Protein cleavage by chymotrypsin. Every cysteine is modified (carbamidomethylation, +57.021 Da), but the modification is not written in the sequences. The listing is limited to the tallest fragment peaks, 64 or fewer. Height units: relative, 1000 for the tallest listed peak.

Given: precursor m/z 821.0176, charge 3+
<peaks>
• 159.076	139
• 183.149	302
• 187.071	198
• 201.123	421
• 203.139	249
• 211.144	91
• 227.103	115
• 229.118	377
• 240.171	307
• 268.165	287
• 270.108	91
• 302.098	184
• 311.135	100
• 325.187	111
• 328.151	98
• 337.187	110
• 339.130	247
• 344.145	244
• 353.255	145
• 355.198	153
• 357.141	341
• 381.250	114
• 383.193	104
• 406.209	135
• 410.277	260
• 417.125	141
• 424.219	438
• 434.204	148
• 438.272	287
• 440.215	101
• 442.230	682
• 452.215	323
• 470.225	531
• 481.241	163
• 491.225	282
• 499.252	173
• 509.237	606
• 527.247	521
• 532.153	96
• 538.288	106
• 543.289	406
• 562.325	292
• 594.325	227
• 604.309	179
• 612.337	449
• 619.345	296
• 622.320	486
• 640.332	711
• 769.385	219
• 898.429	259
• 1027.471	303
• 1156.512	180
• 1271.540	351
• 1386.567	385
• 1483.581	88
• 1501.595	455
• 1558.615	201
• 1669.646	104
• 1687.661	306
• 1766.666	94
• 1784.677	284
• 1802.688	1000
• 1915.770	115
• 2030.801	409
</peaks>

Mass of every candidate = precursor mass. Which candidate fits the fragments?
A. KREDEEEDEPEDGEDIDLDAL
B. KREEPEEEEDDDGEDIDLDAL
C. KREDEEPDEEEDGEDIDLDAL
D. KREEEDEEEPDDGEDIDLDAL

(B)

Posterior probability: 0.99
Interpreted peaks:
- 203.139: y2
- 543.289: b4
- 769.385: b6
- 898.429: b7
- 1027.471: b8
- 1156.512: b9
- 1271.540: b10
- 1386.567: b11
- 1501.595: b12
- 1558.615: b13
- 1687.661: b14
- 1802.688: b15
- 1915.770: b16
- 2030.801: b17
- 1483.581: b12-H2O
- 1669.646: b14-H2O
- 1784.677: b15-H2O
- 302.098: internal-DGE
- 344.145: internal-DID
- 417.125: internal-DDGE